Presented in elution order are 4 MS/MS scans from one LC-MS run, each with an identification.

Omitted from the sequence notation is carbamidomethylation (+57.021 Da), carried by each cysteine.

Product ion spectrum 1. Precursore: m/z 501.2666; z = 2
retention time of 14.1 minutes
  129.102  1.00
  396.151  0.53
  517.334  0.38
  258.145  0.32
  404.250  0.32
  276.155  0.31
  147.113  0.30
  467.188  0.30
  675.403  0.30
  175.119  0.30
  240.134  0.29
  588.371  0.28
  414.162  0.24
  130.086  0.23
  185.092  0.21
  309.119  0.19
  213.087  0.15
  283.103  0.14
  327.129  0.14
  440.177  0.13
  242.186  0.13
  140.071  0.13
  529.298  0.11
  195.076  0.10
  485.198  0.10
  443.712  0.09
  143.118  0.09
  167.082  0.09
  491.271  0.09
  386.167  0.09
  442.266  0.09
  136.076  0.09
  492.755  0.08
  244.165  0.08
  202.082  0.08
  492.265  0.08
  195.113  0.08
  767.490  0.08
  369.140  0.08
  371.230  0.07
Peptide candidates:
* [Gln->pyro-Glu]-QTNSALKEK	99%
Modified residues: cyclisation to pyroglutamate on the N-terminus
Monoisotopic mass: 1000.5189 Da
Backbone bonds with an ion: 7 of 8
Species: Homo sapiens
Peak labels:
  129.102  1.00 "y1-H2O"
  396.151  0.53 "b4-H2O"
  517.334  0.38 "y4"
  258.145  0.32 "y2-H2O"
  404.250  0.32 "y3"
  276.155  0.31 "y2"
  147.113  0.30 "y1"
  467.188  0.30 "b5-H2O"
  675.403  0.30 "y6"
  175.119  0.30 "?"
  240.134  0.29 "?"
  588.371  0.28 "y5"
  414.162  0.24 "b4"
  130.086  0.23 "y1-NH3"
  185.092  0.21 "a2"
  309.119  0.19 "b3-H2O"
  213.087  0.15 "b2"
  283.103  0.14 "?"
  327.129  0.14 "b3"
  440.177  0.13 "?"
  242.186  0.13 "int(LK)"
  140.071  0.13 "?"
  529.298  0.11 "?"
  195.076  0.10 "b2-H2O"
  485.198  0.10 "b5"
  443.712  0.09 "?"
  143.118  0.09 "?"
  167.082  0.09 "?"
  491.271  0.09 "?"
  386.167  0.09 "a4"
  442.266  0.09 "int(ALKE)"
  136.076  0.09 "?"
  492.755  0.08 "parent-NH3²⁺"
  244.165  0.08 "?"
  202.082  0.08 "int(NS)"
  492.265  0.08 "parent-H2O²⁺"
  195.113  0.08 "?"
  767.490  0.08 "?"
  369.140  0.08 "?"
  371.230  0.07 "int(LKE)"

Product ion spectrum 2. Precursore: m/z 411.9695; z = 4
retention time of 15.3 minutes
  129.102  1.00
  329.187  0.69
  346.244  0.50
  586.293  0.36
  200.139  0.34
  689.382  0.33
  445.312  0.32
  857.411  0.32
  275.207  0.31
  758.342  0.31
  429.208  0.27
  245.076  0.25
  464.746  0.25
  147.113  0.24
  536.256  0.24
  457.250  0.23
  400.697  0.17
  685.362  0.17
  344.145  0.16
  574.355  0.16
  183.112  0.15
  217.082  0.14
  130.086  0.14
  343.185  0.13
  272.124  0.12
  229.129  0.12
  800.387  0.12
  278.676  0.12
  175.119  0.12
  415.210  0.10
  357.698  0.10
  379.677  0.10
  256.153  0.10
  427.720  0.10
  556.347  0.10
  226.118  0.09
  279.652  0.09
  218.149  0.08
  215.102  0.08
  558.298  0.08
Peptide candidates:
* RKGDEVDGVDEVAKK	99%
Modified residues: none
Monoisotopic mass: 1643.8479 Da
Backbone bonds with an ion: 11 of 14
Species: Homo sapiens
Peak labels:
  129.102  1.00 "y1-H2O"
  329.187  0.69 "?"
  346.244  0.50 "y3"
  586.293  0.36 "b5"
  200.139  0.34 "int(AK)"
  689.382  0.33 "y6"
  445.312  0.32 "y4"
  857.411  0.32 "b8"
  275.207  0.31 "y2"
  758.342  0.31 "?"
  429.208  0.27 "b8²⁺"
  245.076  0.25 "int(DE)"
  464.746  0.25 "?"
  147.113  0.24 "y1"
  536.256  0.24 "b10²⁺"
  457.250  0.23 "b4"
  400.697  0.17 "b7²⁺"
  685.362  0.17 "b6"
  344.145  0.16 "int(DEV)"
  574.355  0.16 "y5"
  183.112  0.15 "?"
  217.082  0.14 "int(DE-CO)"
  130.086  0.14 "y1-NH3"
  343.185  0.13 "b6²⁺"
  272.124  0.12 "int(VDG)"
  229.129  0.12 "b4²⁺"
  800.387  0.12 "b7"
  278.676  0.12 "y5-H2O²⁺"
  175.119  0.12 "?"
  415.210  0.10 "?"
  357.698  0.10 "?"
  379.677  0.10 "?"
  256.153  0.10 "?"
  427.720  0.10 "?"
  556.347  0.10 "y5-H2O"
  226.118  0.09 "?"
  279.652  0.09 "?"
  218.149  0.08 "?"
  215.102  0.08 "int(VD)"
  558.298  0.08 "a5"

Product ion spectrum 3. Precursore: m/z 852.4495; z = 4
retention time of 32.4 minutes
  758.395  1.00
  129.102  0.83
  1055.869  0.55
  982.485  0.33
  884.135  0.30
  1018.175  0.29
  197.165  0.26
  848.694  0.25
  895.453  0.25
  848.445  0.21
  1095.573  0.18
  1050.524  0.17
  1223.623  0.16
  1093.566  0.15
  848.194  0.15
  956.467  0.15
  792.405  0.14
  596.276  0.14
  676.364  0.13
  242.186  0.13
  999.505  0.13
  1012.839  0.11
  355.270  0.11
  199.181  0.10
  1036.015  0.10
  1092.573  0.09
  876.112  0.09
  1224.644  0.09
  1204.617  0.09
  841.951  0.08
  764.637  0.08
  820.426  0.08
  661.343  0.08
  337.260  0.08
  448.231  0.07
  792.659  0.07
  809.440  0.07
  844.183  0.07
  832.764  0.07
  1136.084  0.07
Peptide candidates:
* KILGKNEETLREEEEEKKQLSHPANFGPR	90%
Modified residues: none
Monoisotopic mass: 3405.7641 Da
Backbone bonds with an ion: 11 of 28
Species: Homo sapiens
Peak labels:
  758.395  1.00 "y7"
  129.102  0.83 "?"
  1055.869  0.55 "y27³⁺"
  982.485  0.33 "y9"
  884.135  0.30 "?"
  1018.175  0.29 "y26³⁺"
  197.165  0.26 "?"
  848.694  0.25 "parent-NH3⁴⁺ iso2"
  895.453  0.25 "y8"
  848.445  0.21 "parent-NH3⁴⁺ iso1"
  1095.573  0.18 "y10"
  1050.524  0.17 "?"
  1223.623  0.16 "y11"
  1093.566  0.15 "y28³⁺"
  848.194  0.15 "parent-NH3⁴⁺"
  956.467  0.15 "y24³⁺"
  792.405  0.14 "?"
  596.276  0.14 "?"
  676.364  0.13 "y12²⁺"
  242.186  0.13 "b2"
  999.505  0.13 "?"
  1012.839  0.11 "?"
  355.270  0.11 "b3"
  199.181  0.10 "?"
  1036.015  0.10 "?"
  1092.573  0.09 "b18²⁺"
  876.112  0.09 "?"
  1224.644  0.09 "?"
  1204.617  0.09 "?"
  841.951  0.08 "?"
  764.637  0.08 "?"
  820.426  0.08 "y28⁴⁺"
  661.343  0.08 "y6"
  337.260  0.08 "b3-H2O"
  448.231  0.07 "y8²⁺"
  792.659  0.07 "?"
  809.440  0.07 "?"
  844.183  0.07 "?"
  832.764  0.07 "?"
  1136.084  0.07 "?"

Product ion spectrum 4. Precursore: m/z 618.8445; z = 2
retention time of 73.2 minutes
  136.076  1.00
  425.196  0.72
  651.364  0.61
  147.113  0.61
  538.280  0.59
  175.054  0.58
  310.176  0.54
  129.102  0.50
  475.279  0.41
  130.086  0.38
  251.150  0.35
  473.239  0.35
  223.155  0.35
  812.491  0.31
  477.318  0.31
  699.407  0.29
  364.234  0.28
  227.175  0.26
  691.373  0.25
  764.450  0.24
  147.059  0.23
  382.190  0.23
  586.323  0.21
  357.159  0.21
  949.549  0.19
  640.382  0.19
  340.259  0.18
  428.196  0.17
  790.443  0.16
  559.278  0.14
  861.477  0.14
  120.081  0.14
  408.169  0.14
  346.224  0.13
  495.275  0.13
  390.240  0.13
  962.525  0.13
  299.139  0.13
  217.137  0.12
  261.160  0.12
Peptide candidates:
* [Carbamyl]-MIHILLYYK	99%
Modified residues: carbamylation on the N-terminus
Monoisotopic mass: 1235.6737 Da
Backbone bonds with an ion: 8 of 8
Species: Homo sapiens
Peak labels:
  136.076  1.00 "imm. Y"
  425.196  0.72 "b3"
  651.364  0.61 "b5"
  147.113  0.61 "y1"
  538.280  0.59 "b4"
  175.054  0.58 "b1"
  310.176  0.54 "y2"
  129.102  0.50 "y1-H2O"
  475.279  0.41 "y7²⁺"
  130.086  0.38 "y1-NH3"
  251.150  0.35 "int(IH)"
  473.239  0.35 "y3"
  223.155  0.35 "int(IH-CO)"
  812.491  0.31 "y6"
  477.318  0.31 "int(IHIL)"
  699.407  0.29 "y5"
  364.234  0.28 "int(IHI)"
  227.175  0.26 "int(IL)"
  691.373  0.25 "?"
  764.450  0.24 "b6"
  147.059  0.23 "a1"
  382.190  0.23 "?"
  586.323  0.21 "y4"
  357.159  0.21 "?"
  949.549  0.19 "y7"
  640.382  0.19 "?"
  340.259  0.18 "int(ILL)"
  428.196  0.17 "?"
  790.443  0.16 "?"
  559.278  0.14 "?"
  861.477  0.14 "?"
  120.081  0.14 "?"
  408.169  0.14 "?"
  346.224  0.13 "?"
  495.275  0.13 "?"
  390.240  0.13 "int(LLY)"
  962.525  0.13 "?"
  299.139  0.13 "?"
  217.137  0.12 "?"
  261.160  0.12 "?"

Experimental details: The sample analysed here came from Homo sapiens. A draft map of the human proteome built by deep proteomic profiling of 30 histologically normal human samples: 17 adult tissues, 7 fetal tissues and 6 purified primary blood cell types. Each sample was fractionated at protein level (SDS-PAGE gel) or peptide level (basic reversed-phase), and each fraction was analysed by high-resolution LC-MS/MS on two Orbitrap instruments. Digest: trypsin. Note that fragmentation was by HCD.